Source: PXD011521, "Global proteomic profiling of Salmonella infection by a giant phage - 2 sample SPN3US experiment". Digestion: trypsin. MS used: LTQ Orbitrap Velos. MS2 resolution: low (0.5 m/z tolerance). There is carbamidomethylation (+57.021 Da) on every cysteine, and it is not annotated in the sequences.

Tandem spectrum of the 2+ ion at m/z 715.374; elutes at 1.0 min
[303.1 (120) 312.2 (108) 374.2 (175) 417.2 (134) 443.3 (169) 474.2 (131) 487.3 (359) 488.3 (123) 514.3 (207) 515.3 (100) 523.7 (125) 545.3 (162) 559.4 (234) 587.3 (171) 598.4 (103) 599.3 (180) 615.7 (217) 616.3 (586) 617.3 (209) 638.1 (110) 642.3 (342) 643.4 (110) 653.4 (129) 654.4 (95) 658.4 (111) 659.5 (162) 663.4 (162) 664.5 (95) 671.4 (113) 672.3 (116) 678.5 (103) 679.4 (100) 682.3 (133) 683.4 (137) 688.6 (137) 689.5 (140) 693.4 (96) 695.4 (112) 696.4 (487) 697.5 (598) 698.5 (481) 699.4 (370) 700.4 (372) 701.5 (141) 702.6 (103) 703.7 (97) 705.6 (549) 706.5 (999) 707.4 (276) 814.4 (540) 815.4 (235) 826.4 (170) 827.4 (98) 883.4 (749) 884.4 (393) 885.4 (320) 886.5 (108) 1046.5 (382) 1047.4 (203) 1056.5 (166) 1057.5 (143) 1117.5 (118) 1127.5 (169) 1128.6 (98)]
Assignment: [+42.0106]-LFAGNATPELAQR (confidence 80%)
Fragment annotation:
706.5	precursor-H2O^2+
616.3	y5 or b6
814.4	y7
487.3	y4
815.4	y7 isotope
599.3	b6-NH3 or y5-NH3
374.2	b3 or y3
443.3	y8^2+
1127.5	y11 or b11
1056.5	y10 or b10
545.3	b5
488.3	y4 isotope
303.1	y2 or b2
695.4	y6-H2O
598.4	y5-H2O or b6-H2O